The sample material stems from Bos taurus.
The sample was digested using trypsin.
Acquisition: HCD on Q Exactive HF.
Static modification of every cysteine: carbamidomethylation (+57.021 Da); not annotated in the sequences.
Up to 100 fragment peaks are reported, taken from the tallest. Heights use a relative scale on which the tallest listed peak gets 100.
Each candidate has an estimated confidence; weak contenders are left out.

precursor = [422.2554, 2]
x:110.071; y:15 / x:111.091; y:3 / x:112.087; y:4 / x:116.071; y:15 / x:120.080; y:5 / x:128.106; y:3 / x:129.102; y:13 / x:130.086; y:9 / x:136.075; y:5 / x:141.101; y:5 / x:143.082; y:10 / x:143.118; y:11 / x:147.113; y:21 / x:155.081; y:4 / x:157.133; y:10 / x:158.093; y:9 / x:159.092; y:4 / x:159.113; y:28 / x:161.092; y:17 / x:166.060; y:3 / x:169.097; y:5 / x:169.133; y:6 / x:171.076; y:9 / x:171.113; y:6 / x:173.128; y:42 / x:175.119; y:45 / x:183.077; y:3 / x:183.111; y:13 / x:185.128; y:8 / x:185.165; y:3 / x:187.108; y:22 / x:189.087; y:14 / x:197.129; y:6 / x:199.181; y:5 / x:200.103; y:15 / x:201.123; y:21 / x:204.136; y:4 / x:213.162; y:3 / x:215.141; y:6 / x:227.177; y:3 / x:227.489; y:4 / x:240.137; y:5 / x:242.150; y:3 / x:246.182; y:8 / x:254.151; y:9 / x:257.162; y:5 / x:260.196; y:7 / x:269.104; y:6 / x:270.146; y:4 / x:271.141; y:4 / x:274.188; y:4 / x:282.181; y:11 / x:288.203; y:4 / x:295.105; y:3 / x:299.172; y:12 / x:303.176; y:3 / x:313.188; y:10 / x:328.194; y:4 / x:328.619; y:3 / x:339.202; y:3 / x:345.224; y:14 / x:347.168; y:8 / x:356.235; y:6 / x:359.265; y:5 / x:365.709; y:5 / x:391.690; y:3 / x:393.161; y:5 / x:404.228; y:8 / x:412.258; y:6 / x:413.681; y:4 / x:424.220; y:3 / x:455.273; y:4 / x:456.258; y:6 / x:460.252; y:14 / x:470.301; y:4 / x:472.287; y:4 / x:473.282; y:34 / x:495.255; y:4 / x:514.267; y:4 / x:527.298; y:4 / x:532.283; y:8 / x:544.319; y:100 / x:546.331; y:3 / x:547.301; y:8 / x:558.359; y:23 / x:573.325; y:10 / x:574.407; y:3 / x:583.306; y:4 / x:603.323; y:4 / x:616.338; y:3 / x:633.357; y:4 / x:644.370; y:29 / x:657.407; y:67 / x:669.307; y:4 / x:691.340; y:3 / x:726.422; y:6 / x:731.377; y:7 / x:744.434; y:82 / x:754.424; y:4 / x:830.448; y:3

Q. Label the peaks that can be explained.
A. y1 +R (175.12), y2 +V (274.19), y3 +A (345.22), y4 +Q (473.28), y5 +A (544.32), y6 +I (657.41), y7 +S (744.43), b2 +VS (187.11), y1-NH3 (158.09), y2-NH3 (257.16), y3-NH3 (328.19), y4-H2O (455.27), y4-NH3 (456.26), y5-NH3 (527.30), y7-H2O (726.42), b2-H2O (169.10), b3-H2O (282.18), a2 (159.11), int. AV-CO (143.12), int. IA-CO (157.13), int. AV (171.11), int. SI-CO (173.13), int. SI-H2O (183.11), int. IA (185.13), int. AQ (200.10), int. SI (201.12), int. AQA (271.14), int. QAV (299.17), int. IAQ (313.19), immonium R-NH3 (112.09)

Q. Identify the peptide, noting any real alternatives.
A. VSIAQAVR (99%)

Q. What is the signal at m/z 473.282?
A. You are looking at y4 at m/z 473.282, which corresponds to the last 4 residues (QAVR), charge 1+.

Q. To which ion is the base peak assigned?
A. The peak at m/z 544.319 is assigned to y5, which represents the last 5 residues (AQAVR), charge 1+.

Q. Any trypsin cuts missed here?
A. Zero missed sites.